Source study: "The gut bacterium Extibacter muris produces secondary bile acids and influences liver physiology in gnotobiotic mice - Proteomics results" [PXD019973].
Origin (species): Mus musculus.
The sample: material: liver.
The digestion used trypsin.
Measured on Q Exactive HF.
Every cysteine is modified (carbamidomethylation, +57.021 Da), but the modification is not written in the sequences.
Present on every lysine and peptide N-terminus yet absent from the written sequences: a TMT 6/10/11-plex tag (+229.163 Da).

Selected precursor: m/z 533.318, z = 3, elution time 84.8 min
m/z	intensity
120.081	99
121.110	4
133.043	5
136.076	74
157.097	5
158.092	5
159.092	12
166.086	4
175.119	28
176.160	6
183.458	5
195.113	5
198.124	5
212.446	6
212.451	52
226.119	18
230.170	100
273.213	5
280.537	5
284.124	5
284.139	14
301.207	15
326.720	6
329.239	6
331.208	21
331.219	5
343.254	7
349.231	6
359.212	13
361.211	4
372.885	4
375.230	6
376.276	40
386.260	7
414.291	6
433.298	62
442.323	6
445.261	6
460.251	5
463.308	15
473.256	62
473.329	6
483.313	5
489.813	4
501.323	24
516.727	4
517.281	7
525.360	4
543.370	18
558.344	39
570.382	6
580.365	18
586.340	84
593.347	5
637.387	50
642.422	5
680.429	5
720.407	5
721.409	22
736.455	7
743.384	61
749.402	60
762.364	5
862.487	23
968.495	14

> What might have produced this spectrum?
ENLYLVGFGK
P(correct): 0.99

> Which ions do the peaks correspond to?
immonium F (120.081); immonium Y (136.076); int VG (157.097); cleaved tag (230.170); a1 (331.219); b1 (359.212); y1 (376.276); y2 (433.298); a2 (445.261); b2 (473.256); a3 (558.344); y3 (580.365); b3 (586.340); y4 (637.387); a4 (721.409); y5 (736.455); b4 (749.402); b5 (862.487)

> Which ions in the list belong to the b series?
b1, b2, b3, b4 and b5.

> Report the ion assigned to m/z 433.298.
m/z 433.298 is due to y2, that is, the last 2 residues (GK), charge 1+.

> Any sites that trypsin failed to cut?
No missed sites.

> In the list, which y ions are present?
y1, y2, y3, y4 and y5.